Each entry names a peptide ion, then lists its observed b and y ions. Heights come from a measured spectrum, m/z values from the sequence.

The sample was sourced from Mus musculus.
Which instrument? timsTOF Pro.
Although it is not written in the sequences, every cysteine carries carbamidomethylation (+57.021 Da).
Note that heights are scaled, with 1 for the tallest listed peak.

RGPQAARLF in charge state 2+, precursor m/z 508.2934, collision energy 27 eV
[311.183,0.83] (b3)
[439.241,0.65] (b4)
[506.309,0.23] (y4)
[510.278,1.00] (b5)
[577.346,0.55] (y5)
[581.315,0.74] (b6)
[802.457,0.27] (y7)
[859.478,0.65] (y8)

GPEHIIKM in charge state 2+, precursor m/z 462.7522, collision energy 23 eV
[391.237,0.49] (y3)
[421.183,0.47] (b4)
[504.321,0.33] (y4)
[534.267,0.59] (b5)
[641.380,0.60] (y5)
[647.351,1.00] (b6)
[770.423,0.62] (y6)
[775.446,0.08] (b7)
[867.476,0.47] (y7)

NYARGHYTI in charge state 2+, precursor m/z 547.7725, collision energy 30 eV
[349.151,0.04] (b3)
[396.213,0.15] (y3)
[505.252,0.09] (b4)
[533.272,0.08] (y4)
[562.273,0.12] (b5)
[590.293,0.12] (y5)
[699.332,1.00] (b6)
[746.394,0.06] (y6)
[817.432,0.29] (y7)
[862.395,0.27] (b7)
[963.443,0.06] (b8)
[980.495,0.09] (y8)

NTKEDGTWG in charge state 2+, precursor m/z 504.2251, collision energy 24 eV
[473.235,0.84] (b4)
[645.284,1.00] (b6)
[664.257,0.86] (y6)
[746.332,0.74] (b7)
[792.352,0.68] (y7)
[893.400,0.86] (y8)

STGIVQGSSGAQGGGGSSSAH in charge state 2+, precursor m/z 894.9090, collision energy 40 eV
[314.146,0.47] (y3)
[359.193,0.67] (b4)
[401.178,0.40] (y4)
[458.261,1.00] (b5)
[488.210,0.39] (y5)
[545.231,0.44] (y6)
[586.320,0.81] (b6)
[602.253,0.27] (y7)
[643.341,0.18] (b7)
[659.274,0.47] (y8)
[716.296,0.07] (y9)
[730.373,0.48] (b8)
[817.405,0.33] (b9)
[844.354,0.54] (y10)
[874.427,0.42] (b10)
[915.391,0.43] (y11)
[945.464,0.41] (b11)
[972.413,0.59] (y12)
[1059.445,0.44] (y13)
[1073.522,0.24] (b12)

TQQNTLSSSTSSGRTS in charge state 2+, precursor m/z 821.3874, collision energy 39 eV
[358.172,0.79] (b3)
[420.220,0.89] (y4)
[507.252,0.81] (y5)
[573.263,0.97] (b5)
[594.284,0.68] (y6)
[686.347,0.95] (b6)
[773.379,0.94] (b7)
[782.364,1.00] (y8)
[869.396,0.68] (y9)
[956.428,0.32] (y10)
[1069.512,0.97] (y11)

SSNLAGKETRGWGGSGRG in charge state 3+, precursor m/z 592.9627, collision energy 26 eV
[473.235,0.45] (b5)
[495.747,0.13] (y10++)
[551.286,0.54] (b11++)
[624.316,0.12] (y12++)
[652.826,0.40] (y13++)
[658.352,0.32] (b7)
[688.345,1.00] (y14++)
[744.887,0.41] (y15++)
[801.908,0.58] (y16++)